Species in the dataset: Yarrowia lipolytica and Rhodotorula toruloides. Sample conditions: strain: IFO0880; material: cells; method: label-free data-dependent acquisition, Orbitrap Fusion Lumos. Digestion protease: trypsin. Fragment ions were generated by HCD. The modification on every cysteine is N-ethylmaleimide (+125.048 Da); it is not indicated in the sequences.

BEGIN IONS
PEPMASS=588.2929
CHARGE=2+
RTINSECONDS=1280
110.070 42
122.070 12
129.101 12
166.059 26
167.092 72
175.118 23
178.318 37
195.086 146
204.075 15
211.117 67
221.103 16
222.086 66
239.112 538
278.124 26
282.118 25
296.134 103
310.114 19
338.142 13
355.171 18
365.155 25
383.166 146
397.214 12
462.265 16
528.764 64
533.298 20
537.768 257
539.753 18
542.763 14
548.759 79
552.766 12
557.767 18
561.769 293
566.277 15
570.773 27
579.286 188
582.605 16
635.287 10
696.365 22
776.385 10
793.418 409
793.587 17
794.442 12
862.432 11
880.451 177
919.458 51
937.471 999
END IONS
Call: THGSPYASSLR
Probability: 99%
Modifications: none; Precursor error: -1.6 ppm; Backbone bonds with an ion: 8 of 10; Observed mass: 1174.571 Da
Peaks accounted for: 110.070 H immonium, 167.092 internal HG-CO, 175.118 y1, 195.086 internal HG, 211.117 a2, 221.103 b2-H2O, 239.112 b2, 278.124 b3-H2O, 282.118 internal HGS, 296.134 b3, 355.171 a4, 365.155 b4-H2O, 383.166 b4, 397.214 y7²⁺, 462.265 y4, 528.764 y10-H2O²⁺, 533.298 y5, 537.768 y10²⁺, 579.286 precursor-H2O²⁺, 696.365 y6, 776.385 y7-NH3, 793.418 y7, 862.432 y8-H2O, 880.451 y8, 919.458 y9-H2O, 937.471 y9